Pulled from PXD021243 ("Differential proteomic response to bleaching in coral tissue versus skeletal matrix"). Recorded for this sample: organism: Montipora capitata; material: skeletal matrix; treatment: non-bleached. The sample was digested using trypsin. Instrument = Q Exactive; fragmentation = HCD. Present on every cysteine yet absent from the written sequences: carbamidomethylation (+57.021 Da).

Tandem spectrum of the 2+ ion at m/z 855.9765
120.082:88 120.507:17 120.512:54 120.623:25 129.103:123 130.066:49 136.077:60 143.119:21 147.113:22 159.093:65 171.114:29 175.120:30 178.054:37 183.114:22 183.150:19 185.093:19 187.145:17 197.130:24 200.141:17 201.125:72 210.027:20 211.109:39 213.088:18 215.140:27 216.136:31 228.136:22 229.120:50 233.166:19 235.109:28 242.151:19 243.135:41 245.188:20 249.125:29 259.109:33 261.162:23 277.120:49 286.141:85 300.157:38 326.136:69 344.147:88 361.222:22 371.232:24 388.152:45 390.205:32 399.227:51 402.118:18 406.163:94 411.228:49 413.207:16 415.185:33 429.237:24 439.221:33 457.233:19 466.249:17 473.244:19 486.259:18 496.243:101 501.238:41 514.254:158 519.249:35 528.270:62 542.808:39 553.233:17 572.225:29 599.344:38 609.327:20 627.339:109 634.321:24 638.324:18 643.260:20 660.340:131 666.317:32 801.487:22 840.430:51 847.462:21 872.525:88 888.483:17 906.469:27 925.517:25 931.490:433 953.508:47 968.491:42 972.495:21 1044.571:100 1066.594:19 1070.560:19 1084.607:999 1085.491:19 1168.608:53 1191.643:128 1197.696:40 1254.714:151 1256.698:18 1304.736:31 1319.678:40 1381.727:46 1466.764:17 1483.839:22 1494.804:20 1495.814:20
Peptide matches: {"EVDIGIPDATGRLEIL": 0.99}
Modifications: none; Theoretical neutral mass: 1709.9200 Da; Mass error: +10.8 ppm; Matched intensity: 46%; Cleavages seen: 8 of 15; Specificity: one end was not made by the enzyme; Residues whose order the peaks leave open: E1-V2, P7-D8, T10-E14
Assignments:
  245.19 y2
  801.49 y7
  872.53 y8
  1084.61 y10
  542.81 y10^2+
  1197.70 y11
  599.34 y11^2+
  1254.71 y12
  229.12 b2
  344.15 b3
  457.23 b4
  514.25 b5
  627.34 b6
  1466.76 b14
  1066.59 y10-H2O
  211.11 b2-H2O
  326.14 b3-H2O
  439.22 b4-H2O
  496.24 b5-H2O
  609.33 b6-H2O
  201.13 a2
  429.24 a4
  486.26 a5
  847.46 parent-NH3^2+
  143.12 IG-CO internal
  171.11 IG internal
  185.09 PD-CO internal
  213.09 PD internal
  215.14 LE-CO internal
  243.14 LE internal
  286.14 DIG internal
  399.23 DIGI internal